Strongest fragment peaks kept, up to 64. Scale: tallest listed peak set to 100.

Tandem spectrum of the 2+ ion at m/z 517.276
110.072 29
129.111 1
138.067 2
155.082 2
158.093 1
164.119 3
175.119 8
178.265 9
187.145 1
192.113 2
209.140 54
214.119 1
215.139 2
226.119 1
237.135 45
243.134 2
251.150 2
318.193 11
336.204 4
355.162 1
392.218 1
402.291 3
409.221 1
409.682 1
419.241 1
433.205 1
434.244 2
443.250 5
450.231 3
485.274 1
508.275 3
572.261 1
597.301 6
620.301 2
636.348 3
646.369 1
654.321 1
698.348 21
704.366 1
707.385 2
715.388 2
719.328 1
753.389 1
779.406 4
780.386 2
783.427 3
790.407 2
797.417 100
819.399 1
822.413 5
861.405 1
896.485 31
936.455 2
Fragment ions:
mz,ion
175.12,y1 +R
450.23,y4 +STS
597.30,y5 +F
698.35,y6 +T
797.42,y7 +V
896.49,y8 +V
237.14,b2 +HV
336.20,b3 +V
158.09,y1-NH3
433.21,y4-NH3
779.41,y7-H2O
780.39,y7-NH3
318.19,b3-H2O
419.24,b4-H2O
209.14,a2
508.28,p-H2O²⁺
110.07,imm H
Suggested sequence: HVVTFSTSR
Confidence: very high
Not ruled out: none
PTMs: none
Formula: C45H72N14O14
Matched intensity: 81%
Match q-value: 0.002
Protein match: Adenylate cyclase protein (cyaG2, Q2K3W7)
Location: 156-164
Species: Rhizobium etli
Measured neutral mass: 1032.537 Da

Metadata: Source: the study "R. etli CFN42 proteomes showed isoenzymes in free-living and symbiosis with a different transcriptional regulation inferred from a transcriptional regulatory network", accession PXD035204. Species: Rhizobium etli CFN 42. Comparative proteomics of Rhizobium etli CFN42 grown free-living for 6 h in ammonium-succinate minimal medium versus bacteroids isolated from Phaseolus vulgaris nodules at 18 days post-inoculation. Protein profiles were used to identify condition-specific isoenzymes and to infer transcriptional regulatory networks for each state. Recorded for this sample: strain: CFN42; material: free-living cells; setting: free-living culture; time: 6 h growth; medium: minimal medium with ammonium chloride and succinate. Digestion of the proteins employed trypsin. Spectra were recorded on LTQ using HCD fragmentation.